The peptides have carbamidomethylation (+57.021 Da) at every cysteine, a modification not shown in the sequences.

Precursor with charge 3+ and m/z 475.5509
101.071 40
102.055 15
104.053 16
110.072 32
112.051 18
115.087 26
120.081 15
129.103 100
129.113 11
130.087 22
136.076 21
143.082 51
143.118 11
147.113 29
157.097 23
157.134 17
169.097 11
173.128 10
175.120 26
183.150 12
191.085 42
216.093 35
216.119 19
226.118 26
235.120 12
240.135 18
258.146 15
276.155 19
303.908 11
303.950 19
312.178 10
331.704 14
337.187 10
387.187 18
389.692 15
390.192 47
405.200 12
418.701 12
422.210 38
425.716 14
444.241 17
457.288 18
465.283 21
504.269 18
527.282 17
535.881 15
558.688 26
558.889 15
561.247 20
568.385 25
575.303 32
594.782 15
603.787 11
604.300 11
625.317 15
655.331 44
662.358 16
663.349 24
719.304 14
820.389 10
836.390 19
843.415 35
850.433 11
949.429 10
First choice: SMEKENMAVEEK (almost certain, 99%)
Mods: none; Chemical formula: C57H97N15O23S2; Calculated monoisotopic mass: 1423.6323 Da; Error: -1.0 ppm; Intensity explained: 29%; Bond coverage: 9 of 11; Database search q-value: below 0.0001; Protein: Coiled-coil domain-containing protein 9 (Ccdc9, Q8VC31); Position in protein: 60-71; Neutral mass: 1423.631 Da; Order not shown by the fragments: S1-M2, E3-K4
Identified fragments: y1 at 147.113 | y2 at 276.155 | y3 at 405.200 | y4 at 504.269 | y5 at 575.303 | y7 at 820.389 | y8 at 949.429 | y10^2 at 603.787 | b6 at 719.304 | y1-18 at 129.103 | y1-17 at 130.087 | y2-18 at 258.146 | y3-18 at 387.187 | y10-18^2 at 594.782 | a2 at 191.085 | E immonium at 102.055 | M immonium at 104.053

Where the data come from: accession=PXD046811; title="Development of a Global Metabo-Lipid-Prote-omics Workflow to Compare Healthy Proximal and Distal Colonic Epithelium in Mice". Sampled organism(s): Mus musculus. Experimental condition: genotype: wild type; health: healthy. Digestion protease: trypsin. These are HCD spectra acquired on Q Exactive HF-X.